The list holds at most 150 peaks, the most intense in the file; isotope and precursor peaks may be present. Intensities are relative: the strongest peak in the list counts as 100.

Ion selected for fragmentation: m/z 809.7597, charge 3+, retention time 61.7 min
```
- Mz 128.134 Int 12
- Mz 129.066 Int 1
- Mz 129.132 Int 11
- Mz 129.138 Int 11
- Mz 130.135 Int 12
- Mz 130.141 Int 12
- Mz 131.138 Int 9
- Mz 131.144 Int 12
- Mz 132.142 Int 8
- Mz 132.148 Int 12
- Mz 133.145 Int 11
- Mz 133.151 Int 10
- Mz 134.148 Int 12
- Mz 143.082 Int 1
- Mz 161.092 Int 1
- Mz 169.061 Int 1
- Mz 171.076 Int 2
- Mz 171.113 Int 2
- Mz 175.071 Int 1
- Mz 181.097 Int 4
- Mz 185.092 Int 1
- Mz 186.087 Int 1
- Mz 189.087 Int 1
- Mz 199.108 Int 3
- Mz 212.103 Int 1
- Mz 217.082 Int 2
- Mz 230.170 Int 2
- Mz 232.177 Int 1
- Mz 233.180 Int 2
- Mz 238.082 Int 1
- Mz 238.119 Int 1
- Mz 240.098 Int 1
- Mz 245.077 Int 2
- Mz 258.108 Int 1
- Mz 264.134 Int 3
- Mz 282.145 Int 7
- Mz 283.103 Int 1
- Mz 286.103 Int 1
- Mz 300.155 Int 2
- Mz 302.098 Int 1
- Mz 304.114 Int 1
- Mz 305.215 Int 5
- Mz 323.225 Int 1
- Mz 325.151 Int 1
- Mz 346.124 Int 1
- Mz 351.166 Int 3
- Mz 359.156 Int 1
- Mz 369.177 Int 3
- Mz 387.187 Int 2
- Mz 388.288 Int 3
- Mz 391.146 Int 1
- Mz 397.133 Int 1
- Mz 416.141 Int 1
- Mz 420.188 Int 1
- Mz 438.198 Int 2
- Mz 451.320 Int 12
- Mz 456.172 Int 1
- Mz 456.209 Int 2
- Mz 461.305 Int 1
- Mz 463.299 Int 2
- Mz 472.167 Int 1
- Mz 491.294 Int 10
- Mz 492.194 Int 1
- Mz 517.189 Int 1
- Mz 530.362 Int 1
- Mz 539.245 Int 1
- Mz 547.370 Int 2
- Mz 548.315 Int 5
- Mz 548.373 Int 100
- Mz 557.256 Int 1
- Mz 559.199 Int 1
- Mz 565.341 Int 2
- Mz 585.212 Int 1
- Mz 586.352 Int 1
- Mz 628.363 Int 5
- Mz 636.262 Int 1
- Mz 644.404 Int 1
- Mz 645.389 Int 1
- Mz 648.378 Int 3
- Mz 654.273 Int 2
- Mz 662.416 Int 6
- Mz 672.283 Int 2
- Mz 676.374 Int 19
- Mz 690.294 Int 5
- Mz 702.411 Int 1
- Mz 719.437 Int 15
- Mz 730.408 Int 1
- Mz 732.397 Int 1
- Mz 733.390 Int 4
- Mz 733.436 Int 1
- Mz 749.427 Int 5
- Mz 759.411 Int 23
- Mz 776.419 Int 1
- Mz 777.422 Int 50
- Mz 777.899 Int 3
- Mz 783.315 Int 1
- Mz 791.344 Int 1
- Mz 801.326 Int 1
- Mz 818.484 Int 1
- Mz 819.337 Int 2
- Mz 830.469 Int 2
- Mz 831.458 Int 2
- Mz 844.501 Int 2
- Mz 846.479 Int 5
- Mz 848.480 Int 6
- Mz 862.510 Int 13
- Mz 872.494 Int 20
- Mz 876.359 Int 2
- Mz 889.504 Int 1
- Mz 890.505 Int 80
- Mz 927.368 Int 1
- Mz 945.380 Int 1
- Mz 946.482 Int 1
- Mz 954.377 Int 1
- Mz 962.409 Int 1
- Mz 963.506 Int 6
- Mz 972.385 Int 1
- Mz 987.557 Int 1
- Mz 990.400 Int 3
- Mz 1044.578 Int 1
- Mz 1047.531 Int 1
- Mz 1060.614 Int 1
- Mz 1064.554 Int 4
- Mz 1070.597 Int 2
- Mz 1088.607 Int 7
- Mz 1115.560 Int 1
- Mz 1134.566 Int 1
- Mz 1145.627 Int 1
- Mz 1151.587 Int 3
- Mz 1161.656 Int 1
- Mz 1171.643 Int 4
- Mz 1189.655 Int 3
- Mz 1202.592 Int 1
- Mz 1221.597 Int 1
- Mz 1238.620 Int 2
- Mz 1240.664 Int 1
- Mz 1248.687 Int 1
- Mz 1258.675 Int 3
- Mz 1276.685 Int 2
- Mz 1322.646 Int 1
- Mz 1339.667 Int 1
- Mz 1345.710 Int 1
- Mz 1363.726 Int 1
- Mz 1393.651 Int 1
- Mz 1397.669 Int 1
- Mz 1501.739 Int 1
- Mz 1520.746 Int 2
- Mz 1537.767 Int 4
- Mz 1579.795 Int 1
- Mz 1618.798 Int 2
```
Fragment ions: 128.134 tag reporter, 129.132 tag reporter, 129.138 tag reporter, 130.135 tag reporter, 130.141 tag reporter, 131.138 tag reporter, 131.144 tag reporter, 132.142 tag reporter, 132.148 tag reporter, 133.145 tag reporter, 133.151 tag reporter, 134.148 tag reporter, 161.092 int(TS-CO), 171.076 int(TS-H2O), 171.113 int(PT-CO), 175.071 int(SS), 181.097 int(PT-H2O), 186.087 int(GQ), 189.087 int(TS), 199.108 int(PT), 212.103 int(NP), 217.082 int(TD), 245.077 int(DE), 282.145 int(PTT-H2O), 286.103 int(STD-H2O), 300.155 int(PTT), 302.098 int(DEG), 304.114 int(STD), 305.215 cleaved tag, 346.124 int(TDE), 387.187 int(PTTS), 391.146 int(SSTD), 416.141 int(DEGN), 451.320 y1, 463.299 a1, 491.294 b1, 530.362 y2-H2O, 548.315 b2, 548.373 y2, 644.404 y3-H2O, 645.389 y3-NH3, 648.378 a3, 662.416 y3, 676.374 b3, 702.411 y4-NH3, 719.437 y4, 749.427 a4, 759.411 b4-H2O, 777.422 b4, 830.469 y5-H2O, 831.458 y5-NH3, 848.480 y5, 862.510 a5, 872.494 b5-H2O, 890.505 b5, 946.482 y6-NH3, 963.506 y6, 987.557 b6, 1047.531 y7-NH3, 1060.614 a7, 1064.554 y7, 1070.597 b7-H2O, 1088.607 b7, 1134.566 y8-NH3, 1151.587 y8, 1161.656 a8, 1171.643 b8-H2O, 1189.655 b8, 1221.597 y9-NH3, 1238.620 y9, 1248.687 a9, 1258.675 b9-H2O, 1276.685 b9, 1322.646 y10-NH3, 1339.667 y10, 1345.710 b10-H2O, 1363.726 b10, 1520.746 y12-NH3, 1537.767 y12, 1579.795 b12
Likeliest peptide: (tmtpro)-WGQTLPTTSSTDEGNPK(tmtpro) 0.99
Mods: a TMTpro tag on the N-terminus and a TMTpro tag on K17
Error: -0.1 ppm
Backbone bonds with an ion: 16 of 16

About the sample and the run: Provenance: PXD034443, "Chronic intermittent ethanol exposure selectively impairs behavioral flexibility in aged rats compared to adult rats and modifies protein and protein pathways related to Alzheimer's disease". Organism(s): Rattus norvegicus. Sample conditions: material: hippocampus; time: aged (70 weeks old at start); tmt mix: ethanol gavage and water gavage rats; fraction: 4. Proteins were digested with trypsin. Spectra were acquired on Q Exactive HF.